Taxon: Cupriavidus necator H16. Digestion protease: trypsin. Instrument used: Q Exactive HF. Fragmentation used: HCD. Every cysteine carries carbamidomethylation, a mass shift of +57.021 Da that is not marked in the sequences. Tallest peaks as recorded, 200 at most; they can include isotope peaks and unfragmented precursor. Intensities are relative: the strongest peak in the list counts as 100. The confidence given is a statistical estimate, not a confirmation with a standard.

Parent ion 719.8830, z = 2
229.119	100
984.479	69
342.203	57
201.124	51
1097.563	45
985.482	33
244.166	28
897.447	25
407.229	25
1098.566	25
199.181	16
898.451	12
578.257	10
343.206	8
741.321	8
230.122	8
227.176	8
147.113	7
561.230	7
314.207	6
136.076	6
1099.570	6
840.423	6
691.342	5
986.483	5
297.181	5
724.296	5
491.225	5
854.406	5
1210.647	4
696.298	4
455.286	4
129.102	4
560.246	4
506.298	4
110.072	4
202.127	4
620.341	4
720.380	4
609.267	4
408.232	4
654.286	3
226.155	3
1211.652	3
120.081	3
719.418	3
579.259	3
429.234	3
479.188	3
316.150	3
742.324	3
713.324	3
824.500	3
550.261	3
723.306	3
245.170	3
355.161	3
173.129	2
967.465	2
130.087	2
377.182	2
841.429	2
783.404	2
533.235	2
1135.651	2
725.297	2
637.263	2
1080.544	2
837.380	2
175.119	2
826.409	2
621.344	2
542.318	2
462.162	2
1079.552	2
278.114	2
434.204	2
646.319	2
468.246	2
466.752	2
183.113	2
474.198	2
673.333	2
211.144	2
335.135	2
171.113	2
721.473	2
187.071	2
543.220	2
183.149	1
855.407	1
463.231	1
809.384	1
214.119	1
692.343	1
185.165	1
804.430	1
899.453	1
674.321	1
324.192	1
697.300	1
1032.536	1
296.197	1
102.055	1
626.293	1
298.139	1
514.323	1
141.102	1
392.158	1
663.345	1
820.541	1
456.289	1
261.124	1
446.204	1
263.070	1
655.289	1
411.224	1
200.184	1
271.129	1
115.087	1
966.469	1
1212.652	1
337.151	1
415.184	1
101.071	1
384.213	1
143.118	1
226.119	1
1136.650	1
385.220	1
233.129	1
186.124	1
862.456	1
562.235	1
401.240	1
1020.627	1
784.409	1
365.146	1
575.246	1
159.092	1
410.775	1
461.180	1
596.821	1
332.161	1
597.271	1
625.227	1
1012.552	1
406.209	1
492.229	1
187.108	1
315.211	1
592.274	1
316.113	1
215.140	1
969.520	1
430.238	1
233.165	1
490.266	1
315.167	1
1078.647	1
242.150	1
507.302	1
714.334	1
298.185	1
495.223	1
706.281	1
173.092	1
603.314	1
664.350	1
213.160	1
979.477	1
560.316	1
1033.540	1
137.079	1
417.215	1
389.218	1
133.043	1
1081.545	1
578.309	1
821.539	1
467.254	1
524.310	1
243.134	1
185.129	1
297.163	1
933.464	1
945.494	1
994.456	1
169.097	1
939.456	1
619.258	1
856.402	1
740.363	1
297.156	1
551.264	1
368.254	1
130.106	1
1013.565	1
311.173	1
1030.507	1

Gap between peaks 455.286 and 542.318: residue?
It works out to 87.032, which fits serine (S) (residue mass 87.032).

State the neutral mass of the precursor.
(m/z − 1.00728) × 2 = 1437.751 Da.

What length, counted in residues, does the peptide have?
Number of residues: 13.

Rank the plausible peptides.
DLIISGGYNVYPK
Assignment confidence: very strong, 99%
Close rivals: n/a

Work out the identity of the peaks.
129.102	y1-H2O
130.087	y1-NH3
130.106	y1-H2O isotope
136.076	immonium Y
137.079	immonium Y isotope
147.113	y1
186.124	internal-NV-CO
199.181	internal-LI-CO
200.184	internal-LI-CO isotope
201.124	a2
202.127	a2 isotope
214.119	internal-NV
226.155	y2-H2O
227.176	internal-LI
229.119	b2
230.122	b2 isotope
233.129	internal-YP-CO
244.166	y2
245.170	y2 isotope
261.124	internal-YP
278.114	internal-YN
314.207	a3
315.167	internal-ISGG
315.211	a3 isotope
324.192	b3-H2O
335.135	internal-GYN
342.203	b3
343.206	b3 isotope
365.146	internal-SGGY
377.182	internal-YNV
389.218	y3-H2O
392.158	internal-GGYN
407.229	y3
408.232	y3 isotope
434.204	internal-GYNV
455.286	b4
456.289	b4 isotope
506.298	y4
507.302	y4 isotope
514.323	a5
524.310	b5-H2O
542.318	b5
596.821	y11-H2O++
603.314	y5-NH3
620.341	y5
621.344	y5 isotope
783.404	y6
784.409	y6 isotope
840.423	y7
841.429	y7 isotope
897.447	y8
898.451	y8 isotope
899.453	y8 2nd isotope
933.464	b9
966.469	y9-H2O
984.479	y9
985.482	y9 isotope
986.483	y9 2nd isotope
1032.536	b10
1033.540	b10 isotope
1079.552	y10-H2O
1080.544	y10-NH3
1081.545	y10-NH3 isotope
1097.563	y10
1098.566	y10 isotope
1099.570	y10 2nd isotope
1210.647	y11
1211.652	y11 isotope
1212.652	y11 2nd isotope

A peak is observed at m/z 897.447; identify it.
The signal at m/z 897.447 is annotated y8: the last 8 residues (GGYNVYPK), charge 1+.